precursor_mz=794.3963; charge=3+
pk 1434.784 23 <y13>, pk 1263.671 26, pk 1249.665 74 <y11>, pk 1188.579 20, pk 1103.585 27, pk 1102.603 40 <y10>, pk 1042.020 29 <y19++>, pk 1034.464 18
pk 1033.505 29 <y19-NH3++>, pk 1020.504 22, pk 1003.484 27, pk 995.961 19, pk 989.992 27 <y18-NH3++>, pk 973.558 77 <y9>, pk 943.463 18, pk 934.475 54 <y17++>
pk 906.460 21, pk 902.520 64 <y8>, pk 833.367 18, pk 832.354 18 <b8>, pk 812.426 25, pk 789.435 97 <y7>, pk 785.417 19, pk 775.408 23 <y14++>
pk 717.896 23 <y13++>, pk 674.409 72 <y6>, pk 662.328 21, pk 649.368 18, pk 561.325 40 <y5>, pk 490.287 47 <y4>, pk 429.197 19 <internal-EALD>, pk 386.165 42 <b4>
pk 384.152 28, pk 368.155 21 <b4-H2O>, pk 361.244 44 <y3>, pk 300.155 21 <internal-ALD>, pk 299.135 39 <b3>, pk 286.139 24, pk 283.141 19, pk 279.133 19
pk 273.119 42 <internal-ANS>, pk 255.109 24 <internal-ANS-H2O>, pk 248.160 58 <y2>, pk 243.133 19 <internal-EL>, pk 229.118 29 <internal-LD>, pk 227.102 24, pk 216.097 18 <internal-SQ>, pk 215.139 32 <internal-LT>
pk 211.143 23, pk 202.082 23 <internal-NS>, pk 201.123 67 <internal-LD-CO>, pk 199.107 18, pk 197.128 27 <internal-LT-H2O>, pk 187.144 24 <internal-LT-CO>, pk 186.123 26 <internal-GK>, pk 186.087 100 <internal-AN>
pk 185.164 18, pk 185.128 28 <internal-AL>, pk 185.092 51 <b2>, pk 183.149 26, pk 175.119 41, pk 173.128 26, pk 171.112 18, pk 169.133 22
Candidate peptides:
1. (+42.01)-AANSQGNFDGKFEALDLAELTK, almost certain, 99%
Modified residues: acetylation on the N-terminus
Formula: C104H161N27O37
Calculated monoisotopic mass: 2380.1547 Da
Backbone bonds with an ion: 16 of 21
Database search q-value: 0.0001
Source protein: FUN14 domain-containing protein 2 (Fundc2, Q9D6K8)
Residues: 2-23
Species: Mus musculus
Observed mass: 2380.167 Da
Order not fixed by the main ion series: A1-A2, G6-F8, G10-K11, T21-K22

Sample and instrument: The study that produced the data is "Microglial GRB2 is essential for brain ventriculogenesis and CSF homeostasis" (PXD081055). This sample is of Mus musculus origin. Sample details: material: whole brain; genotype: microglia-specific Grb2 knockout (Cx3cr1-Cre Grb2 fl/fl); health: hydrocephalus. The protease used was trypsin. The mass spectrometer used was Q Exactive Plus, with HCD as the fragmentation method.